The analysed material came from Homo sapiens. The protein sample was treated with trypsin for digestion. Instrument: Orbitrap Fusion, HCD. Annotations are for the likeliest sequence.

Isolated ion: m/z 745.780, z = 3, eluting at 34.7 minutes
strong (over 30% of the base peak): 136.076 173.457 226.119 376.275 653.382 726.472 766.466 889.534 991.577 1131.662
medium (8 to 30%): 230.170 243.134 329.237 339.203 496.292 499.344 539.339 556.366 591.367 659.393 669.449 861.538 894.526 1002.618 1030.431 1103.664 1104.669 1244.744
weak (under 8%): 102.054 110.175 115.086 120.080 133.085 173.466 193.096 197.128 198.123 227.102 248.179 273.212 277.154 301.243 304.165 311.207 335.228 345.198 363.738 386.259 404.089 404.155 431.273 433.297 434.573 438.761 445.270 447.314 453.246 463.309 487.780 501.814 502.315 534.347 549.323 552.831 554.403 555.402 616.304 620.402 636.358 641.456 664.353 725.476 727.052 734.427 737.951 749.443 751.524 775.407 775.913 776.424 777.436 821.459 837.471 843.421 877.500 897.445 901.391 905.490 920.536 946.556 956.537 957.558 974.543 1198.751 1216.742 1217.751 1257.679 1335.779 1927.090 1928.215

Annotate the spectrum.
* 376.28 = y1
* 539.34 = y2
* 653.38 = y3
* 766.47 = y4
* 894.53 = y5
* 991.58 = y6
* 496.29 = y6++
* 1104.67 = y7
* 552.83 = y7++
* 329.24 = b1
* 386.26 = b2
* 499.34 = b3
* 556.37 = b4
* 669.45 = b5
* 726.47 = b6
* 889.53 = b7
* 1002.62 = b8
* 1131.66 = b9
* 1244.74 = b10
* 636.36 = y3-NH3
* 749.44 = y4-NH3
* 877.50 = y5-NH3
* 974.54 = y6-NH3
* 487.78 = y6-NH3++
* 301.24 = a1
* 641.46 = a5
* 861.54 = a7
* 1103.66 = a9
* 1216.74 = a10
* 198.12 = internal PQ-CO
* 226.12 = internal PQ
* 243.13 = internal LE
* 277.15 = internal YL
* 339.20 = internal LPQ
* 453.25 = internal PQIN
* 616.30 = internal PQINY
* 102.05 = imm. E
* 136.08 = imm. Y
* 230.17 = tag ion

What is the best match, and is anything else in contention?
(+229.16)-VGLGLGYLELPQINYK(+229.16)
P(correct): 99%

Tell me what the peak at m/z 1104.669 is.
You are looking at y7 at m/z 1104.669, which corresponds to the last 7 residues (LPQINYK), charge 1+.